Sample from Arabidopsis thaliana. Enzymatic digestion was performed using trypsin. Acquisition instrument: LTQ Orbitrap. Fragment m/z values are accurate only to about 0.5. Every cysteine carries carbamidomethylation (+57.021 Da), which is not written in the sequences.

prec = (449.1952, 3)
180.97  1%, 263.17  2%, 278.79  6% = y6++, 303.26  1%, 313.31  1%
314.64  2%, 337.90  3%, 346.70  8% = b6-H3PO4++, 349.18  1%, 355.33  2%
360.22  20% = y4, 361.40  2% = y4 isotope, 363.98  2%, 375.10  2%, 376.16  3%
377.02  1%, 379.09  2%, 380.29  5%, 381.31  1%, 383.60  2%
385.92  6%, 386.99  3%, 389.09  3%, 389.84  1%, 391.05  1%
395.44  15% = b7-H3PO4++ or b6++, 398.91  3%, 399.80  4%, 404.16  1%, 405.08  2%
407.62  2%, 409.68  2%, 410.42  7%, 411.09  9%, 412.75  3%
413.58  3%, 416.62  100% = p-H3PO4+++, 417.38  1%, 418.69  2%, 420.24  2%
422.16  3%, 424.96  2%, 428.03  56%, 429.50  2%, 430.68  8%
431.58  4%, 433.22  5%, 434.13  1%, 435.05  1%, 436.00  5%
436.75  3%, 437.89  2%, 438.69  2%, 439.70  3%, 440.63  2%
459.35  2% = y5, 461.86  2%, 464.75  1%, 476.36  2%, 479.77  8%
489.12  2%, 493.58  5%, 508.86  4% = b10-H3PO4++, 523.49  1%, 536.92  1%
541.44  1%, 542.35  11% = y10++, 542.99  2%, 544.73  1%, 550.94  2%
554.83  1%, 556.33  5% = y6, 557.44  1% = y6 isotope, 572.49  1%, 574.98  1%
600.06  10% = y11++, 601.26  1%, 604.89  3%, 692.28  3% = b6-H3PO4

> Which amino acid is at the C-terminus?
R = arginine.

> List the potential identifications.
M[Oxidation]DGRFS[Phospho]PVGAGR (0.99)

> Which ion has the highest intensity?
Identity of m/z 416.62: p-H3PO4+++ - the whole peptide after loss of phosphoric acid.

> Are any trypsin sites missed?
The count is 1, after R4.

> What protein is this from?
RRM domain-containing protein (C24_LOCUS11950, A0A5S9XA36), residues 231 to 242; number of other genes with the same peptide: 2.

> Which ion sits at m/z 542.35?
At m/z 542.35: y10++, corresponding to the last 10 residues (GRFSPVGAGR), charge 2+.